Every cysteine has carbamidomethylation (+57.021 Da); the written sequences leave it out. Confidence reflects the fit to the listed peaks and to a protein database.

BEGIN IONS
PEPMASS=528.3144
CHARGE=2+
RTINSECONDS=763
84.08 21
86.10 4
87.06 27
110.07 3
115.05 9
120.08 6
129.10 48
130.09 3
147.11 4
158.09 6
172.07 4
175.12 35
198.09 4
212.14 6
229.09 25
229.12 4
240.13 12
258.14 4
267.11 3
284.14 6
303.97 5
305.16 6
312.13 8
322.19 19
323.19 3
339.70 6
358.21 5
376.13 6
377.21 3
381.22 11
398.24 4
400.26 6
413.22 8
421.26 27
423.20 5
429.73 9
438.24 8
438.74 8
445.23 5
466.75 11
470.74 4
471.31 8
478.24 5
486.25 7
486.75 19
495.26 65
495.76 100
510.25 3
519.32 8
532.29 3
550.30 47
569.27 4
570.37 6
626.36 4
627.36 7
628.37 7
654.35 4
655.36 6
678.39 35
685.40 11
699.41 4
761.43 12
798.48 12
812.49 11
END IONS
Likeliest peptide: EKLDVAPKR
How sure: 0.95
PTMs: none | Chemical formula: C46H82N14O14 | Explained intensity: 17% | From protein: Ryanodine receptor 1 (Ryr1, E9PZQ0) | Location: 322-330
Interpreted peaks:
mz,ion
84.08,imm(K-NH3)
86.10,imm(L/I)
158.09,y(1)-NH3
175.12,y(1)
240.13,b(2)-H2O
258.14,b(2)
377.21,b(7)(2+)
400.26,y(3)
471.31,y(4)
486.25,b(4)
570.37,y(5)
685.40,y(6)
798.48,y(7)
Probably mixed in: GGNM(ox)KEVFR [z=2] - b(2) 115.05, b(3) 229.09, y(2) 322.19, b(4) 376.13, y(3) 421.26, y(4) 550.30, y(5) 678.39

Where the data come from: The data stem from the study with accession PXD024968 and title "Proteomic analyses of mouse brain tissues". The biological material was derived from Mus musculus. Proteins were cut into peptides with trypsin. Acquisition: HCD on Q Exactive HF.